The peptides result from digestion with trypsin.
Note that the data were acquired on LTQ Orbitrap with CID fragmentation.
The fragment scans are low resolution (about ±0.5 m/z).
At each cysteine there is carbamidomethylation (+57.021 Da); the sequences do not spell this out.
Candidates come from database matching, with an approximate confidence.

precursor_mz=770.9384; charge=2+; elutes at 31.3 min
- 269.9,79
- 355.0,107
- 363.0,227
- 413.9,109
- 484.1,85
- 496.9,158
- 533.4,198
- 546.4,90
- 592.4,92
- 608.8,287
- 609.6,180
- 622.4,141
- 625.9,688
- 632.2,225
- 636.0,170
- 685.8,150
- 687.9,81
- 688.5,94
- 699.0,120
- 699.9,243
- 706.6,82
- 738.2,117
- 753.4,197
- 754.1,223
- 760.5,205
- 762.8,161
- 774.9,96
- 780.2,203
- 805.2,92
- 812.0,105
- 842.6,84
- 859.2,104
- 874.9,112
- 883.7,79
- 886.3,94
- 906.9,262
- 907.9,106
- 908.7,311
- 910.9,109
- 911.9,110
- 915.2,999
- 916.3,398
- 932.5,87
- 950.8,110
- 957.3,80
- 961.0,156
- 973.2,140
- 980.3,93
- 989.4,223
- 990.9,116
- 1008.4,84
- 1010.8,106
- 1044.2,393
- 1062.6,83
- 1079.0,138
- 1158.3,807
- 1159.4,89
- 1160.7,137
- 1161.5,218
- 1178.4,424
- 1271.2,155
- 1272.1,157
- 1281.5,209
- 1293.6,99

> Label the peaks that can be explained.
363.0 y3 +DTK, 632.2 y6 +VAV, 915.2 y9 +PSV, 1044.2 y10 +E, 1158.3 y11 +N, 685.8 y13++ +VL, 269.9 b3 +GIV, 496.9 b5 +LN, 625.9 b6 +E, 1008.4 b10, 1178.4 b12 +AV, 1293.6 b13 +D, 355.0 a4, 916.3 y9 iso1, 1159.4 y11 iso1

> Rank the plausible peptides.
GIVLNEPSVVAVDTK - 99%

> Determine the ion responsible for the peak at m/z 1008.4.
That peak, m/z 1008.4, is b10: the first 10 residues (GIVLNEPSVV), charge 1+.

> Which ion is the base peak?
The ion y9 gives the peak at m/z 915.2; it corresponds to the last 9 residues (PSVVAVDTK), charge 1+.

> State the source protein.
Cell shape-determining protein MreB (mreB, A0A2T5IN65), residues 22 to 36.

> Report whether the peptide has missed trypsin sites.
No site was missed.